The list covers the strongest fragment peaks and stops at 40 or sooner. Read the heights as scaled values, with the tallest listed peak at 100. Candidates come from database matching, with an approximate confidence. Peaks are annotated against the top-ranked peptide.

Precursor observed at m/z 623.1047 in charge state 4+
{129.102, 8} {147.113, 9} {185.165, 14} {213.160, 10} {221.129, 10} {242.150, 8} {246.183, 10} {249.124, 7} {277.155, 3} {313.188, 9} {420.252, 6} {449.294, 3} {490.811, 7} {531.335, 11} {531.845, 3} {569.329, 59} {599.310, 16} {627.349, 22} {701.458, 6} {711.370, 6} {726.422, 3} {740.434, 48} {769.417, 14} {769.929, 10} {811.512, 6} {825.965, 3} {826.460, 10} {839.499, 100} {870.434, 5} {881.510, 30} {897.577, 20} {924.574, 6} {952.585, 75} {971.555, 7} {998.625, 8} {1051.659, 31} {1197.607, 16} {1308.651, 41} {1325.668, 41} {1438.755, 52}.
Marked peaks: 147.11 = y1; 246.18 = y2; 569.33 = y5; 881.51 = y8; 1197.61 = y11; 599.31 = y11^2+; 1325.67 = y12; 1438.76 = y13; 769.42 = y14^2+; 825.97 = y15^2+; 627.35 = b5; 740.43 = b6; 839.50 = b7; 420.25 = b7^2+; 952.59 = b8; 1051.66 = b9; 129.10 = y1-H2O; 1308.65 = y12-NH3; 711.37 = y13-NH3^2+; 185.17 = internal LV-CO; 213.16 = internal LV; 242.15 = internal LQ; 313.19 = internal PSK
Ranking:
1. ILREDLVLVLQSDNPSKPPEVK: 0.99
Modifications: none
Formula: C111H189N29O35
Explained intensity: 84%
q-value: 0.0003
Protein match: tRNA (cytosine(34)-C(5))-methyltransferase (LOC113494141, A0A7E5VIP3)
Protein's organism: Trichoplusia ni
Stretches of unproven order: I1-D5, S12-N14, P15-K17, P18-E20

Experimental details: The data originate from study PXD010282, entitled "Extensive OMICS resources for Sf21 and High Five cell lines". Species in the dataset: Spodoptera frugiperda and Trichoplusia ni. Proteins were digested with trypsin. The software merged each recognised isotope cluster into one peak at charge 1.